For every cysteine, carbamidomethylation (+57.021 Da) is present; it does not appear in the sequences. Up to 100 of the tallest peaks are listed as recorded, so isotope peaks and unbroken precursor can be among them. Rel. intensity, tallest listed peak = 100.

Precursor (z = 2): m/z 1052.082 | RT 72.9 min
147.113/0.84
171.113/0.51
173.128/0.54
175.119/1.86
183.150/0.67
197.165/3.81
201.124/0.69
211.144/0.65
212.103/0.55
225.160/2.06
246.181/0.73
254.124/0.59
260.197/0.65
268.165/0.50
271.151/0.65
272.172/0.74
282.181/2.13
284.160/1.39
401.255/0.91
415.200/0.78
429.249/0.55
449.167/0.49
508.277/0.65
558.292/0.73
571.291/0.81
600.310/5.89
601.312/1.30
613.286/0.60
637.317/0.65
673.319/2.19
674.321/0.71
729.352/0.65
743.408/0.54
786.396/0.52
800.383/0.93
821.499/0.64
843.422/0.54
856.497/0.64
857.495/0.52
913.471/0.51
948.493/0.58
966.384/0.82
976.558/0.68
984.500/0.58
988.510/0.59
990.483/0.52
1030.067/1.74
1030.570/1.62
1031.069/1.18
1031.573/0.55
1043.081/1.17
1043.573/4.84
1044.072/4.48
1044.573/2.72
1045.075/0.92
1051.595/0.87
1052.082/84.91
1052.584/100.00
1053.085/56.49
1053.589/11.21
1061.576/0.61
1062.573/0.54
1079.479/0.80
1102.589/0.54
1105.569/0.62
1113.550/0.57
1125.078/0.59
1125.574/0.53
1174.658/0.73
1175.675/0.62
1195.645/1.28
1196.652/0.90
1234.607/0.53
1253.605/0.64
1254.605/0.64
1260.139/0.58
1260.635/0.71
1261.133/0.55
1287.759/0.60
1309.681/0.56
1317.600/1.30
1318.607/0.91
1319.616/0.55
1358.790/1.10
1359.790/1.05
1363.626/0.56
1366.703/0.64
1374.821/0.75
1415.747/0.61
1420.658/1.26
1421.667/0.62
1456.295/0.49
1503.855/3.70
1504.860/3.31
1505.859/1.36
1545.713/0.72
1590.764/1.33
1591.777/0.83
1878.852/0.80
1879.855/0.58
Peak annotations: 175.119 [y1 +R] | 976.558 [y9] | 1374.821 [y13] | 1503.855 [y14 +E] | 271.151 [b2 +NR] | 600.310 [b5 +ITD] | 729.352 [b6 +E] | 254.124 [b2-NH3] | 1043.081 [p-H2O²⁺] | 1043.573 [p-NH3²⁺] | 1052.082 [p²⁺] | 601.312 [b5 M+1] | 1044.072 [p-NH3²⁺ M+1] | 1044.573 [p-NH3²⁺ M+2] | 1045.075 [p-NH3²⁺ M+3] | 1052.584 [p²⁺ M+1] | 1053.085 [p²⁺ M+2] | 1053.589 [p²⁺ M+3] | 1504.860 [y14 M+1] | 1505.859 [y14 M+2]
Plausible peptides:
- NRITDETLALLFTLAGQAR (strong)
Chemical formula: C92H155N27O29 | Share of listed intensity explained: 81% | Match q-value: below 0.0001 | Protein match: Glucose-6-phosphate isomerase (pgi, A0A367PP89)

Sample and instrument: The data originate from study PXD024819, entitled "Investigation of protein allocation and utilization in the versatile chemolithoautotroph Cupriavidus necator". Sample origin: Cupriavidus necator H16. The sample was digested using trypsin. Fragmentation was carried out by HCD, with Q Exactive HF as the instrument.